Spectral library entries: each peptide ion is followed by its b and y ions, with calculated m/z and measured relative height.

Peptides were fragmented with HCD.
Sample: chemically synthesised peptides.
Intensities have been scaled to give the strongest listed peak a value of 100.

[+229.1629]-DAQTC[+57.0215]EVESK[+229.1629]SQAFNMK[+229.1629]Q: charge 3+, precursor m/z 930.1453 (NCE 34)
	147.076 39% y1
	345.197 100% b1
	416.234 34% b2
	504.334 24% y2
	544.293 40% b3
	635.375 18% y3
	645.341 14% b4
	749.418 19% y4
	770.440 10% y9 2+
	803.911 21% b10 2+
	813.956 29% y10 2+
	847.427 15% b11 2+
	878.477 9% y11 2+
	896.486 23% y5
	911.456 27% b12 2+
	928.011 13% y12 2+
	934.414 31% b6
	946.975 17% b13 2+
	967.523 24% y6
	1020.509 7% b14 2+
	1033.482 14% b7
	1072.548 9% y14 2+
	1077.531 22% b15 2+
	1123.072 8% y15 2+
	1143.051 8% b16 2+
	1162.525 19% b8
	1182.614 22% y8
	1222.619 14% y17 2+

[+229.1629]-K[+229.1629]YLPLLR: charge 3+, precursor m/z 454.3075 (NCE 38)
	175.119 71% y1
	249.674 2% y4 2+
	288.203 3% y2
	294.218 16% b1 2+
	375.749 37% b2 2+
	401.287 2% y3
	432.291 100% b3 2+
	480.818 19% b4 2+
	498.340 30% y4
	537.360 46% b5 2+
	587.428 2% b1
	593.902 8% b6 2+
	611.424 5% y5
	750.491 2% b2
	774.487 9% y6
	863.576 3% b3

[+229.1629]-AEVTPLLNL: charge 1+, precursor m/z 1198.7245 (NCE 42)
	246.145 2% y2
	301.207 29% b1
	430.250 100% b2
	529.318 29% b3
	630.366 15% b4
	727.419 2% b5
	840.503 2% b6

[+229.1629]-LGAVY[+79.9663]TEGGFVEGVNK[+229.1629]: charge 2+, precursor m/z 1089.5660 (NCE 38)
	343.254 83% b1
	376.276 87% y1
	400.276 63% b2
	471.313 100% b3
	490.319 70% y2
	570.381 74% b4
	589.387 14% y3
	646.409 70% y4
	775.451 37% y5
	813.411 23% b5
	874.520 16% y6
	914.459 10% b6
	1021.588 6% y7
	1043.501 16% b7
	1078.609 6% y8
	1100.523 7% b8
	1135.631 23% y9
	1157.544 11% b9
	1264.673 9% y10
	1304.613 10% b10
	1365.721 11% y11
	1403.681 4% b11
	1532.724 6% b12

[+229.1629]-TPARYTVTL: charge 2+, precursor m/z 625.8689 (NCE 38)
	132.102 12% y1
	233.150 59% y2
	328.208 32% b4 2+
	331.218 100% b1
	332.218 16% y3
	409.740 6% b5 2+
	460.264 23% b6 2+
	460.764 13% y8 2+
	499.308 17% b3
	509.798 20% b7 2+
	560.322 37% b8 2+
	596.329 1% y5
	655.409 2% b4
	752.430 2% y6
	823.467 3% y7
	919.520 4% b6
	920.520 68% y8
	1018.588 3% b7

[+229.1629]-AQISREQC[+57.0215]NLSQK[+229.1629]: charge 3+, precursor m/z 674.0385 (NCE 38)
	301.207 33% b1
	376.276 62% y1
	393.245 10% b5 2+
	429.266 40% b2
	457.766 13% b6 2+
	504.334 35% y2
	521.796 10% b7 2+
	542.350 38% b3
	591.366 100% y3
	601.811 12% b8 2+
	618.316 48% y8 2+
	629.382 13% b4
	658.833 35% b9 2+
	696.367 8% y9 2+
	704.450 33% y4
	715.375 21% b10 2+
	739.883 15% y10 2+
	758.891 15% b11 2+
	796.425 17% y11 2+
	818.493 15% y5
	822.920 17% b12 2+
	860.454 42% y12 2+

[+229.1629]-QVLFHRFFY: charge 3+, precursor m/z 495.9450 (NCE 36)
	120.081 51% imm. F
	182.081 8% y1
	329.150 3% y2
	358.229 79% b1
	385.193 8% y5 2+
	427.758 3% b5 2+
	457.297 100% b2
	458.727 2% y6 2+
	505.809 21% b6 2+
	570.381 44% b3
	579.343 6% b7 2+
	632.319 18% y4
	652.877 2% b8 2+
	717.450 14% b4
	769.378 44% y5
	854.509 3% b5
	916.446 36% y6
	1029.531 5% y7
	1128.599 2% y8

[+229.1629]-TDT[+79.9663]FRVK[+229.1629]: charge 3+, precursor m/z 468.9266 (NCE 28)
	316.226 11% y3 2+
	376.276 15% y1
	389.760 100% y4 2+
	446.245 17% b2
	465.718 9% b5 2+
	475.344 15% y2
	480.267 2% y5 2+
	515.252 1% b6 2+
	627.259 2% b3

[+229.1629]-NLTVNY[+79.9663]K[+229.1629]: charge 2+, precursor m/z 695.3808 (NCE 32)
	344.213 100% b1
	376.276 35% y1
	457.297 90% b2
	558.345 57% b3
	619.305 20% y2
	657.413 46% b4
	733.348 75% y3
	771.456 22% b5
	832.417 54% y4
	933.464 82% y5
	1014.486 10% b6
	1046.548 39% y6

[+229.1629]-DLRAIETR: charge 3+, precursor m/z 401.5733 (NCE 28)
	175.119 3% y1
	276.167 16% y2
	307.695 4% b3 2+
	343.213 1% b4 2+
	345.197 47% b1
	399.755 2% b5 2+
	405.209 4% y3
	429.761 100% y7 2+
	458.281 1% b2
	464.277 16% b6 2+
	514.801 2% b7 2+
	518.293 2% y4
	589.330 4% y5